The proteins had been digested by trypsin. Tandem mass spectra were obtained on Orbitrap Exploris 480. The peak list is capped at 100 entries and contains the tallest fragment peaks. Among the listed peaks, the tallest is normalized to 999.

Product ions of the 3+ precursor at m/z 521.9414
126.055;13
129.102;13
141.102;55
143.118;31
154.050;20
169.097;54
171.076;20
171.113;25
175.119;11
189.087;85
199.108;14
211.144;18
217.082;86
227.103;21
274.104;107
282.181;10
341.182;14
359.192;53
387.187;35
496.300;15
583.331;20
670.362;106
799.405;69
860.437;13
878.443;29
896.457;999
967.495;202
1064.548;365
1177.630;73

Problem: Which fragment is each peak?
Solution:
175.119: y1 +R
496.300: y4 +HAL
583.331: y5 +S
670.362: y6 +S
799.405: y7 +E
896.457: y8 +P
967.495: y9 +A
1064.548: y10 +P
1177.630: y11 +L
217.082: b2 +SE
274.104: b3 +G
387.187: b4 +I
878.443: y8-H2O
189.087: a2
359.192: a4
141.102: int PA-CO
143.118: int GI-CO
169.097: int PA
171.113: int GI
199.108: int PE-CO
211.144: int LP
227.103: int PE
282.181: int LPA

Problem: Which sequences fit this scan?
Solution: SEGILPAPESSHALR (prob. 0.99)

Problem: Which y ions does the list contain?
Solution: y1, y4, y5, y6, y7, y8, y9, y10 and y11.

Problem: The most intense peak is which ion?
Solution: Assignment for m/z 896.457: y8, i.e. the last 8 residues (PESSHALR), charge 1+.

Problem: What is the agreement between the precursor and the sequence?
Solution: The mass error is -1.9 ppm, as the calculated m/z is 521.9424.

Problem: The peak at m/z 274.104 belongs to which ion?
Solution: m/z 274.104 is labelled b3, which refers to the first 3 residues (SEG), charge 1+.